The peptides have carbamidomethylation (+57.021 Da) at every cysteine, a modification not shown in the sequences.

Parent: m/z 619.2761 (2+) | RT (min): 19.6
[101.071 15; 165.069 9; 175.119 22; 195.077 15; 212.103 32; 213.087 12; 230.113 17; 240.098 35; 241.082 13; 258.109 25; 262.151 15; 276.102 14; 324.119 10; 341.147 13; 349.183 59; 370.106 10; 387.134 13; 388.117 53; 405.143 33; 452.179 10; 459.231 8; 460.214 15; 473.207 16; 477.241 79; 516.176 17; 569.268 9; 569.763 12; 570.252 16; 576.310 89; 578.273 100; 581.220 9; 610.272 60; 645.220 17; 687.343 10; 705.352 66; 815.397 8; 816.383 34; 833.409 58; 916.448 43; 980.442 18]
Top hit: QEM[Oxidation]QEVQSSR
Reliability: 99%
Other possibilities: none close
Formula: C47H80N16O21S
Monoisotopic mass: 1236.5405 Da
Precursor error: -2.3 ppm
Matched intensity: 77%
Bonds covered: 8 of 9
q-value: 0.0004
Measured neutral mass: 1236.538 Da
Order not shown by the fragments: Q1-E2
Ion assignments: 101.071 = a1 | 175.119 = y1 | 230.113 = a2 | 240.098 = b2-H2O | 241.082 = b2-NH3 | 258.109 = b2 | 262.151 = y2 | 276.102 = M[Oxidation]Q internal | 341.147 = b3-CH4SO | 349.183 = y3 | 387.134 = b3-H2O | 388.117 = b3-NH3 | 405.143 = b3 | 459.231 = y4-H2O | 460.214 = y4-NH3 | 477.241 = y4 | 516.176 = b4-NH3 | 576.310 = y5 | 610.272 = prec-H2O++ | 645.220 = b5-NH3 | 687.343 = y6-H2O | 705.352 = y6 | 815.397 = y7-H2O | 816.383 = y7-NH3 | 833.409 = y7 | 916.448 = y8-CH4SO | 980.442 = y8

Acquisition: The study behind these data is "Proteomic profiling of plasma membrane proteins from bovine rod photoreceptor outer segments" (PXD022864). Organisms in this study: Bos taurus and Mus musculus. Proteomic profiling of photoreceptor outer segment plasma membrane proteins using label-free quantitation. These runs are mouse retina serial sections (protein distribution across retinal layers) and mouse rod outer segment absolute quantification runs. The sample: material: retina serial section; section number: 6. Enzymatic digestion was performed using trypsin. For these measurements the instrument was Q Exactive HF and fragmentation was done by HCD.